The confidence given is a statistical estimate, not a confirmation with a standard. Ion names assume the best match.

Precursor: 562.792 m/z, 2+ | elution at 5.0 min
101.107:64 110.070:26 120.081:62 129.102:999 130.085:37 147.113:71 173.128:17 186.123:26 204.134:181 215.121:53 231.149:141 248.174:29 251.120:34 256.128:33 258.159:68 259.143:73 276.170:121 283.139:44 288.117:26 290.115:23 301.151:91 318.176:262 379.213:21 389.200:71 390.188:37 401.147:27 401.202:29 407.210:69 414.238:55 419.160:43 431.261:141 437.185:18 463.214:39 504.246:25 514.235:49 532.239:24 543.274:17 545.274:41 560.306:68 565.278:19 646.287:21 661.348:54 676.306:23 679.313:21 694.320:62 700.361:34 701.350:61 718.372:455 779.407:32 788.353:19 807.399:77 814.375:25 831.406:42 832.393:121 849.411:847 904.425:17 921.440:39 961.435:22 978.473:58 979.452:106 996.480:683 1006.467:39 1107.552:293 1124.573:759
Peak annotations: 147.113 y1, 204.134 y2, 318.176 y3, 431.261 y4, 560.306 y5, 661.348 y6, 718.372 y7, 849.411 y8, 996.480 y9, 276.170 b2, 407.210 b3, 565.278 b5, 694.320 b6, 807.399 b7, 921.440 b8, 978.473 b9, 129.102 y1-H2O, 130.085 y1-NH3, 186.123 y2-H2O, 301.151 y3-NH3, 414.238 y4-NH3, 543.274 y5-NH3, 700.361 y7-H2O, 701.350 y7-NH3, 831.406 y8-H2O, 832.393 y8-NH3, 979.452 y9-NH3, 258.159 b2-H2O, 259.143 b2-NH3, 389.200 b3-H2O, 390.188 b3-NH3, 676.306 b6-H2O, 904.425 b8-NH3, 961.435 b9-NH3, 101.107 a1, 248.174 a2, 379.213 a3, 779.407 a7, 1124.573 parent, 288.117 internal-GTE, 290.115 internal-MGT, 401.202 internal-GTEL, 419.160 internal-MGTE, 437.185 internal-FMGT, 120.081 imm F
Call: KFMGTELNGK - high, 99%
Mods: none
Calculated mass: 1123.5696 Da
Share of listed intensity explained: 86%
Bond coverage: 9 of 9

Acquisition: Proteins were digested with trypsin. Analysis was carried out on Orbitrap Fusion Lumos.